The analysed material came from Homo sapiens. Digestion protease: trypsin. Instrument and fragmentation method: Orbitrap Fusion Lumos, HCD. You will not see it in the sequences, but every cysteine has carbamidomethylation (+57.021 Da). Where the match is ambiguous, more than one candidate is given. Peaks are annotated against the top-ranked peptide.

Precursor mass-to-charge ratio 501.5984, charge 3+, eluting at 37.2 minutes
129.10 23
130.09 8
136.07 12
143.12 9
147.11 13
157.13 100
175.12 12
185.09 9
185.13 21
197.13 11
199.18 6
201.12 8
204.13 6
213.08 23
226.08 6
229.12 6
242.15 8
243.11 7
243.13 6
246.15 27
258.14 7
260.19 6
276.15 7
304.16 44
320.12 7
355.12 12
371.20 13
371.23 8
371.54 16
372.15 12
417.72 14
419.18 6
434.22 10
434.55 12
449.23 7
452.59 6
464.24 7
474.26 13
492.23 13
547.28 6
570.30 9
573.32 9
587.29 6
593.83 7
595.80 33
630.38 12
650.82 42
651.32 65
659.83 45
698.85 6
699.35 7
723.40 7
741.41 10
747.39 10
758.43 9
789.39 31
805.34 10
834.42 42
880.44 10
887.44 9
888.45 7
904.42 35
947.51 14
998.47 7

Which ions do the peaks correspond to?
a2 at 157.13, y11-NH3(2+) at 651.32, y11(2+) at 659.83, y2 at 304.16, y11-H2O(2+) at 650.82, y7 at 834.42, y10(2+) at 595.80, b2 at 185.13, y7(2+) at 417.72, y8 at 947.51, y8(2+) at 474.26, y1 at 175.12, QNE internal at 372.15, y6 at 747.39, IS internal at 201.12, IQ internal at 242.15, QN internal at 243.11, EI internal at 243.13, y10-NH3(2+) at 587.29, y3 at 419.18, y4 at 547.28

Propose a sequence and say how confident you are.
AIQNEISSLKDER (almost certain)

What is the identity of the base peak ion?
m/z 157.13 is assigned as a2, that is, the first 2 residues (AI), charge 1+, minus CO.

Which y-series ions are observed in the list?
y1, y2, y3, y4, y6, y7, y8, y10 and y11.

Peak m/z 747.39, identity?
m/z 747.39 corresponds to y6, i.e. the last 6 residues (SLKDER), charge 1+.